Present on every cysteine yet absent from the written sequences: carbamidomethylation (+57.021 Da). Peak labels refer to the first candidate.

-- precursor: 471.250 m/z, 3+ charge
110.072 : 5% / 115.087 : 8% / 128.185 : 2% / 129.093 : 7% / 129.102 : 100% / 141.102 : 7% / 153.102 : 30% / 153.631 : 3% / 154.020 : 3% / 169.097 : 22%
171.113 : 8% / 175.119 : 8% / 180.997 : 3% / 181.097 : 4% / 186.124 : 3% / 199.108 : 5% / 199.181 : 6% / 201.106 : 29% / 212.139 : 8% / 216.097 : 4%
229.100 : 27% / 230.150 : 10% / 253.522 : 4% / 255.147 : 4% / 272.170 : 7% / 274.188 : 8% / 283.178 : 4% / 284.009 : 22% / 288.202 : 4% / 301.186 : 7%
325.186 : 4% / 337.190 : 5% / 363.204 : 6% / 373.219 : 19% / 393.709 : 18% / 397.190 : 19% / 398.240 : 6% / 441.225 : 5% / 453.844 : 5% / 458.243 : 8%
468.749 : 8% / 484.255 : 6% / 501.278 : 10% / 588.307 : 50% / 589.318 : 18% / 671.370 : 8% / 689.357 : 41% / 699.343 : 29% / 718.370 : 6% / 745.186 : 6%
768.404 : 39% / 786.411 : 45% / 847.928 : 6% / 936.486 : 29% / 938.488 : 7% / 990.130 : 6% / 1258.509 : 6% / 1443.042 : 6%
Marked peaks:
- 175.119: y1
- 272.170: y2
- 373.219: y3
- 501.278: y4
- 588.307: y5
- 689.357: y6
- 786.411: y7
- 393.709: y7^2
- 230.150: b2
- 458.243: b4
- 255.147: y2-NH3
- 484.255: y4-NH3
- 768.404: y7-H2O
- 936.486: y9-H2O
- 468.749: y9-H2O^2
- 212.139: b2-H2O
- 141.102: int(PA-CO)
- 169.097: int(PA)
- 171.113: int(PT-CO)
- 181.097: int(PT-H2O)
- 199.108: int(PT)
- 201.106: int(PM-CO)
- 216.097: int(SQ)
- 229.100: int(PM)
- 397.190: int(PMPA)
Likeliest peptide: TKPMPAPTSQTPR - secure, 98%
Mods: none | Theoretical neutral mass: 1410.7289 Da | Matched intensity: 56% | Protein match: Ly6/PLAUR domain-containing protein 3 (LYPD3, O95274) | Residues: 269-281

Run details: The sample derives from Homo sapiens. The data were collected using HCD fragmentation.